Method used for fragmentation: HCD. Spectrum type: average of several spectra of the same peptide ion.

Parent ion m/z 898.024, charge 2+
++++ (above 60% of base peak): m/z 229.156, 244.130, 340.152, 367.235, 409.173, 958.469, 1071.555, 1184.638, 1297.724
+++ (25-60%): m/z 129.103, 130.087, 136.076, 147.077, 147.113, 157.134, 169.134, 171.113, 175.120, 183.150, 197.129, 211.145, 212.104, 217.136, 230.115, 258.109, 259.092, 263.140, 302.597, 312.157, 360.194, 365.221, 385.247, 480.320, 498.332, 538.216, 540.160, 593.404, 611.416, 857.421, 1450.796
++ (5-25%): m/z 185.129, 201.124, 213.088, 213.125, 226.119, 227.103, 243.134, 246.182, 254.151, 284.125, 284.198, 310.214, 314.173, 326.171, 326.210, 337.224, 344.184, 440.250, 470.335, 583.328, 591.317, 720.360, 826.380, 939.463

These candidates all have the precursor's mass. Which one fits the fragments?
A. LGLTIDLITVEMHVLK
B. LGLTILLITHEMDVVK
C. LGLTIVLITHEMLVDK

Select B (LGLTILLITHEMDVVK).

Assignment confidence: 99%
Fragment ions: 129.10 (y1-H2O+); 130.09 (y1-NH3+); 147.11 (y1+); 171.11 (b2+); 229.16 (y2-NH3+); 246.18 (y2+); 284.20 (b3+); 314.17 (int(DVV)); 367.24 (b4-H2O+); 385.25 (b4+); 470.34 (a5+); 480.32 (b5-H2O+); 498.33 (b5+); 591.32 (y5+); 593.40 (b6-H2O+); 611.42 (b6+); 720.36 (y6+); 857.42 (y7+); 958.47 (y8+); 1071.56 (y9+); 1184.64 (y10+); 1297.72 (y11+); 1450.80 (b13+)